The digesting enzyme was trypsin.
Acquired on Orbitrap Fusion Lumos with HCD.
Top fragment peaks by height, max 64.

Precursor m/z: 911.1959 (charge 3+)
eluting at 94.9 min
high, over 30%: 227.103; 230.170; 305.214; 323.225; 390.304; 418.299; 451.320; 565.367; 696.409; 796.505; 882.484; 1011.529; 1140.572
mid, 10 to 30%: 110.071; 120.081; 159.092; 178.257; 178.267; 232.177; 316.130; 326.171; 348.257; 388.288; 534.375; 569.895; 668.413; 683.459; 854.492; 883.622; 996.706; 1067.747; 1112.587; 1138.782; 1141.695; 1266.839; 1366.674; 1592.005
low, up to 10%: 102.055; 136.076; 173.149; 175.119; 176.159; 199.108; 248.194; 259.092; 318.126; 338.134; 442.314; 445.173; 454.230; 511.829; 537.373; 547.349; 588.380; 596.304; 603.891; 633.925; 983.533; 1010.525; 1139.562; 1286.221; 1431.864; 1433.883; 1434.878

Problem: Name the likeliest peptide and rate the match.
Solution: [+304.2071]-LFMWEEPEVQAALK[+304.2071]K[+304.2071]
Assignment confidence: 99%

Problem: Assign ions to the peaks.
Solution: 102.055: imm(E), 120.081: imm(F), 159.092: imm(W), 199.108: internal EP-CO, 227.103: internal EP, 259.092: internal EE, 305.214: intact tag, 316.130: internal WE, 318.126: internal MW, 326.171: internal PEV, 390.304: a1, 418.299: b1, 442.314: y2++, 445.173: internal WEE, 451.320: y1, 454.230: internal PEVQ, 534.375: y4++, 537.373: a2, 565.367: b2, 569.895: y5++, 596.304: internal PEVQAA, 633.925: y6++, 668.413: a3, 683.459: y7++, 696.409: b3, 796.505: y9++, 854.492: a4, 882.484: b4, 883.622: y2, 983.533: a5, 996.706: y3, 1011.529: b5, 1067.747: y4, 1138.782: y5, 1140.572: b6, 1266.839: y6, 1366.674: b8, 1592.005: y9

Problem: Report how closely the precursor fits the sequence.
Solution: The calculated value is m/z 911.1940, and the resulting error is +2.1 ppm.